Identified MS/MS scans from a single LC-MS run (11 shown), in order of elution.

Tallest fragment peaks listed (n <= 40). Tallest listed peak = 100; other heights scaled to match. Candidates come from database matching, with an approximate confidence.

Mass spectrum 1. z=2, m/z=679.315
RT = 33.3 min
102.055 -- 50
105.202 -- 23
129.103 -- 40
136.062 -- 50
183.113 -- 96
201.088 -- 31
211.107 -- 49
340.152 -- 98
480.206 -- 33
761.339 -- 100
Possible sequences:
- (-17.03)-QVEASVANNEADK, probability 90%
Chemical formula: C55H88N16O24
Stretches of unproven order: Q1-V2, A4-V6, A7-K13
Ion assignments:
761.339,y7
211.107,b2
340.152,b3
129.103,y1-H2O
480.206,b5-H2O
183.113,a2
201.088,int EA
102.055,immonium E

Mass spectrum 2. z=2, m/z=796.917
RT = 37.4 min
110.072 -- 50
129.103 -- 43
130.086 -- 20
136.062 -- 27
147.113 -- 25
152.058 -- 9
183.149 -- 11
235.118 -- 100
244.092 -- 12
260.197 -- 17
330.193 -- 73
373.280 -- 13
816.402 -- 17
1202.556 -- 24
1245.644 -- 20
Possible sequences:
- HPLAQTADQEELIK, probability 90%
Chemical formula: C69H113N19O24
Stretches of unproven order: H1-P2, A4-E11
Ion assignments:
147.113,y1
260.197,y2
373.280,y3
1245.644,y11
235.118,b2
129.103,y1-H2O
130.086,y1-NH3
330.193,b3-H2O
816.402,b8-H2O
1202.556,b11-H2O
244.092,int DQ
110.072,immonium H

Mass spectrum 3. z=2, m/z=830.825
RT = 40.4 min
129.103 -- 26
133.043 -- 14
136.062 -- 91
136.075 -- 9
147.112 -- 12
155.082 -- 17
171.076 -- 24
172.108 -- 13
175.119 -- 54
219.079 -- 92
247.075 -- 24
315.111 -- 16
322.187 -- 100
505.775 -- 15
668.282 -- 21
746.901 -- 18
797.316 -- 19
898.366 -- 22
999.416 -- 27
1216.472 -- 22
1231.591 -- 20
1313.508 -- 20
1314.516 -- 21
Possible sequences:
- DMTPGC(+57.02)TTEAC(+57.02)DFR, probability 99%
Chemical formula: C65H101N19O26S3
Stretches of unproven order: D1-M2, G5-C6, A10-D12
Ion assignments:
175.119,y1
322.187,y2
668.282,y5
797.316,y6
898.366,y7
999.416,y8
1216.472,y10
1313.508,y11
247.075,b2
219.079,a2
155.082,int PG
315.111,int PGC(+57.02)
133.043,immonium C(cam)
1314.516,y11 isotope

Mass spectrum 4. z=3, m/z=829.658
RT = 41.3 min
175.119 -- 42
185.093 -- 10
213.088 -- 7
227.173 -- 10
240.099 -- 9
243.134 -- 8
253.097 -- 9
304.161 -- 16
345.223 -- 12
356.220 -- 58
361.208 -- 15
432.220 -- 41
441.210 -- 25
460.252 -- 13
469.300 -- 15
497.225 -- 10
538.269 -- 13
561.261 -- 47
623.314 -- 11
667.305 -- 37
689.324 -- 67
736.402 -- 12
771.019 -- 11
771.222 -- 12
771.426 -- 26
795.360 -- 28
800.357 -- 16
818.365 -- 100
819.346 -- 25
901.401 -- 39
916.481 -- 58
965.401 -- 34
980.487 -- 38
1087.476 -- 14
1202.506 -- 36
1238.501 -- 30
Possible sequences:
- IGETHEGAS(+79.97)QMDWM(+15.99)EQEQER, probability 98%
Chemical formula: C97H148N29O42PS2
Stretches of unproven order: I1-H5, G7-A8, S9-W13
Ion assignments:
175.119,y1
304.161,y2
432.220,y3
561.261,y4
689.324,y5
818.365,y6
965.401,y7
538.269,b5
667.305,b6
795.360,b8
800.357,y6-H2O
901.401,y7-CH4SO
1087.476,y8-CH4SO
1202.506,y9-CH4SO
1238.501,b12-H3PO4

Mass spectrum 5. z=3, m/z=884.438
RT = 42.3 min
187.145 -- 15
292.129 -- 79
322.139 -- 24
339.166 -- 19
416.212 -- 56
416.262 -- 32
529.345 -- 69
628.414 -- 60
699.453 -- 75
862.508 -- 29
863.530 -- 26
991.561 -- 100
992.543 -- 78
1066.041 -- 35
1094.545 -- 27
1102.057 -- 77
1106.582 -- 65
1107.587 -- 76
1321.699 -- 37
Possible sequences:
- SAYQAMQERHQSKDEYAVIAIGR, probability 90%
Chemical formula: C113H179N35O37S
Stretches of unproven order: S1-Y3, Q4-A5, M6-Q11, S12-K13, A20-R23
Ion assignments:
416.262,y4
529.345,y5
628.414,y6
699.453,y7
862.508,y8
991.561,y9
1106.582,y10
1321.699,y12
1066.041,y18++
322.139,b3
292.129,int YQ
1107.587,y10 isotope

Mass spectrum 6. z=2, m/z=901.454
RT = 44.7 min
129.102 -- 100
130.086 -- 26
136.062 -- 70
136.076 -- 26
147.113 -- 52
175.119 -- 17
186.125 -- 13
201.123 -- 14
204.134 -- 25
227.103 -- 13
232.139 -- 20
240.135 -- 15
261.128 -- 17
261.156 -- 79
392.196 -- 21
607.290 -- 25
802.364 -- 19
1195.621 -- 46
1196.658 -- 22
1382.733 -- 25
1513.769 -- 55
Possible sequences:
- C(+57.02)GINVRPVIADSGAMGGK, probability 90%
Chemical formula: C74H128N24O24S2
Stretches of unproven order: C1-D11, S12-A14
Ion assignments:
147.113,y1
204.134,y2
261.156,y3
392.196,y4
607.290,y7
1195.621,b11
129.102,y1-H2O
130.086,y1-NH3
186.125,y2-H2O

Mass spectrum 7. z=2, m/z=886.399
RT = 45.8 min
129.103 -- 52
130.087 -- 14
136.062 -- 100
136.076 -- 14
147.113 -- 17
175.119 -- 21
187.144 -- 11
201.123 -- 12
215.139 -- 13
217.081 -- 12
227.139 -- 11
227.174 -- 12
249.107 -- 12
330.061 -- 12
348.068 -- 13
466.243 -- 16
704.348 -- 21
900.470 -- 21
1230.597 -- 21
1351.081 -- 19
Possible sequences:
- SENFGC(+57.02)LM(+15.99)ITHYQR, probability 90%
Chemical formula: C75H114N22O24S2
Stretches of unproven order: S1-E2, N3-I9, T10-H11, Y12-Q13
Ion assignments:
175.119,y1
466.243,y3
704.348,y5
217.081,b2
900.470,y7-CH4SO
1230.597,y10-CH4SO
136.076,immonium Y

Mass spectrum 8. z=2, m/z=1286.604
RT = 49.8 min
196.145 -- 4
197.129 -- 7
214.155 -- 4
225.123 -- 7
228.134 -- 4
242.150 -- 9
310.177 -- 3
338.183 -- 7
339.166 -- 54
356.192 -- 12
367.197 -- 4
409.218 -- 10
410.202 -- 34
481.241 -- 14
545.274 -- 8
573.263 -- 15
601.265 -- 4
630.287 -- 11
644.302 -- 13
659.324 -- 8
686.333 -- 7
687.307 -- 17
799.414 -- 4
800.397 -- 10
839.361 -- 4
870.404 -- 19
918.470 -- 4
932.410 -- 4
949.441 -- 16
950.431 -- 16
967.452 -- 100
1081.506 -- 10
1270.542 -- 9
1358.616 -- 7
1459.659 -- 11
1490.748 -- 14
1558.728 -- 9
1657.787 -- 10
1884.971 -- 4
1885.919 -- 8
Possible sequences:
- QLNAYGGIVVTAS(+79.97)HNPPEYNGYK, probability 90%
- QLNAYGGIVVT(+79.97)ASHNPPEYNGYK, probability 10%
Chemical formula: C112H167N30O38P
Stretches of unproven order: Q1-L2, A4-H14, P17-E18, Y22-K23
Ion assignments (best match):
310.177,y2
367.197,y3
481.241,y4
644.302,y5
870.404,y7
967.452,y8
1081.506,y9
242.150,b2
356.192,b3
949.441,y8-H2O
950.431,y8-NH3
1358.616,y12-H3PO4
1459.659,y13-H3PO4
1558.728,y14-H3PO4
1657.787,y15-H3PO4
225.123,b2-NH3
338.183,b3-H2O
339.166,b3-NH3
409.218,b4-H2O
410.202,b4-NH3
573.263,b5-NH3
630.287,b6-NH3
686.333,b7-H2O
687.307,b7-NH3
799.414,b8-H2O
800.397,b8-NH3
214.155,a2
228.134,int LN
601.265,int PPEYN

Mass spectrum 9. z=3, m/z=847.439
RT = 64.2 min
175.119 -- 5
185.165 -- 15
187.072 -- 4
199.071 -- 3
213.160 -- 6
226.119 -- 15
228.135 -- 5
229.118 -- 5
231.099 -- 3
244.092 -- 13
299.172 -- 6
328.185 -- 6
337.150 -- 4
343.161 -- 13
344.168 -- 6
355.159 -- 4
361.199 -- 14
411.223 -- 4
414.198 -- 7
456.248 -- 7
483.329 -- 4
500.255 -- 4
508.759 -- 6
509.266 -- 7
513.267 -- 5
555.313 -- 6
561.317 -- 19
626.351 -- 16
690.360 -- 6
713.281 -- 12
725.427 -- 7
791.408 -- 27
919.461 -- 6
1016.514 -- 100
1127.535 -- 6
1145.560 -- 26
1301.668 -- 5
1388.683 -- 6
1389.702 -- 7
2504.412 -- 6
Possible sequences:
- VLDGAVAVLDAQSGVEPQTETVWR, probability 99%
Chemical formula: C111H178N30O38
Stretches of unproven order: V1-L2, G4-A5, L9-Q12, G14-V15, T21-V22
Ion assignments:
175.119,y1
361.199,y2
561.317,y4
690.360,y5
791.408,y6
919.461,y7
1016.514,y8
508.759,y8++
1145.560,y9
1301.668,y11
1388.683,y12
213.160,b2
328.185,b3
456.248,b5
555.313,b6
626.351,b7
725.427,b8
344.168,y2-NH3
500.255,y8-NH3++
1127.535,y9-H2O
185.165,a2
187.072,int DA
226.119,int PQ
228.135,int GAV
229.118,int LD
231.099,int TE
244.092,int DGA
299.172,int GAVA
337.150,int EPQ-H2O
343.161,int DGAV
355.159,int EPQ
509.266,y8++ isotope

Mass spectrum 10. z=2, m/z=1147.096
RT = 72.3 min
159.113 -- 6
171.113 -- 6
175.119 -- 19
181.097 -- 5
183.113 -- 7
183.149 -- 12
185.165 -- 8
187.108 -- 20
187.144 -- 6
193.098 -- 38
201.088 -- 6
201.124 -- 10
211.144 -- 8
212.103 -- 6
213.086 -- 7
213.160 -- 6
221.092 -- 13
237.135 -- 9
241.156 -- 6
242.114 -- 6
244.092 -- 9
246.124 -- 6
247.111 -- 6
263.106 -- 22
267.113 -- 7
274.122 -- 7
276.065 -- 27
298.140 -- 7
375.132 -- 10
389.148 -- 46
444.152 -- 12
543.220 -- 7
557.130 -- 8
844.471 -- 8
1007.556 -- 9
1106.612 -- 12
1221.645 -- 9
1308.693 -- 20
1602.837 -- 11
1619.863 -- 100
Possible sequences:
- SVIC(+57.02)DVPTLSDVYTINEVLR, probability 90%
Chemical formula: C100H165N25O34S
Stretches of unproven order: S1-V2, I3-V6, P7-L9, Y13-L19
Ion assignments:
175.119,y1
1007.556,y8
1106.612,y9
1221.645,y10
1308.693,y11
1619.863,y14
187.108,b2
1602.837,y14-NH3
159.113,a2
375.132,int C(+57.02)DV
389.148,int IC(+57.02)D

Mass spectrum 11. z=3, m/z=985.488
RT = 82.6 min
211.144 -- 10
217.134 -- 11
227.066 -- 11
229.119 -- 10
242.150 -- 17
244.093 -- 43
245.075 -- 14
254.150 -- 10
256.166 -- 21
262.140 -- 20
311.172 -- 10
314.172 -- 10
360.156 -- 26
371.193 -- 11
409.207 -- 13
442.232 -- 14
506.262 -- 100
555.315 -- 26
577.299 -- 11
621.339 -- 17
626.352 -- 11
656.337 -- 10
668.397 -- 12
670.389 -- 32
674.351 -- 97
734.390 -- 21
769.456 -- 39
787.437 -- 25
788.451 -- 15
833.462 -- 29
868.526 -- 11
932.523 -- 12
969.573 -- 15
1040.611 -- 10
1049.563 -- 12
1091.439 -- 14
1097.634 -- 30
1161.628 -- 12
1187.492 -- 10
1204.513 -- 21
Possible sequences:
- LQDQFNDDDLILAEYGATVVGM(+15.99)EILR, probability 90%
Chemical formula: C129H204N32O45S
Stretches of unproven order: L1-Q2, D3-D9, I11-Y15, G16-T18, G21-R26
Ion assignments:
734.390,y6
833.462,y7
932.523,y8
1161.628,y11
242.150,b2
1091.439,b9
1204.513,b10
670.389,y6-CH4SO
769.456,y7-CH4SO
868.526,y8-CH4SO
969.573,y9-CH4SO
1040.611,y10-CH4SO
1097.634,y11-CH4SO
1187.492,b10-NH3

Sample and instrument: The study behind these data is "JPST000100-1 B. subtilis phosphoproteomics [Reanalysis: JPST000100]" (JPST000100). Sample: Bacillus subtilis. Conditions of this sample: extract: phosphopeptide enrichment. Protein cleavage by trypsin. Acquisition was done on TripleTOF 5600.